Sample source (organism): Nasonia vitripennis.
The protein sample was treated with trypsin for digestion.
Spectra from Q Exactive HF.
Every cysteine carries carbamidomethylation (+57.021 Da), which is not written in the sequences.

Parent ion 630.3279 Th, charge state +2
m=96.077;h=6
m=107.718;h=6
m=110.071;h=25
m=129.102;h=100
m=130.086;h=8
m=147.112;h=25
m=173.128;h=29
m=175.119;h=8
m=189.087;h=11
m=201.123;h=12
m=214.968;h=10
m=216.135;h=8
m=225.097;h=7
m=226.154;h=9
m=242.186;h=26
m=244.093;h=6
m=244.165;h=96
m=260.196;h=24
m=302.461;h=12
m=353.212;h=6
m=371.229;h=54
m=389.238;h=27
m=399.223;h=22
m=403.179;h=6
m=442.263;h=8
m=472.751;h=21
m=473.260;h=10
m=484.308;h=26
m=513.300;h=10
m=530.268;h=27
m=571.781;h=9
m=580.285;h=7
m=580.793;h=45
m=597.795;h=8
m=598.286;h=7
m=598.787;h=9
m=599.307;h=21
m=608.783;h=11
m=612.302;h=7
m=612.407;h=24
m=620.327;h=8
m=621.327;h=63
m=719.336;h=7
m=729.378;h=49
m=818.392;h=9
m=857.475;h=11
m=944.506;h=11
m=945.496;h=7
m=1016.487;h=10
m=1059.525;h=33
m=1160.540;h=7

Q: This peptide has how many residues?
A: Residue count: 12.

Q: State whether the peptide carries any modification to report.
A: No.

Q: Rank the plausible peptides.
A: VTDSKSEAPTPK - very strong

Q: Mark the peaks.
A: 129.10 y1-H2O, 244.17 y2, 621.33 precursor-H2O++, 729.38 y7, 580.79 y11++, 1059.53 y10, 173.13 a2, 530.27 y10++, 147.11 y1, 472.75 y9++, 201.12 b2, 857.48 y8, 944.51 y9, 1016.49 b10, 513.30 y5, 571.78 y11-H2O++, 818.39 b8, 226.15 y2-H2O, 130.09 y1-NH3, 442.26 y4, 216.14 int(SK), 403.18 b4

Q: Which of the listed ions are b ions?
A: b2, b4, b8 and b10.

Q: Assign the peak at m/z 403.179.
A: Peak m/z 403.179 -> b4: the first 4 residues (VTDS), charge 1+.

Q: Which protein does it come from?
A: Methyltransferase domain-containing protein (A0A7M7QCV2), residues 133 to 144.

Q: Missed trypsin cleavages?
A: It contains 1, located after K5.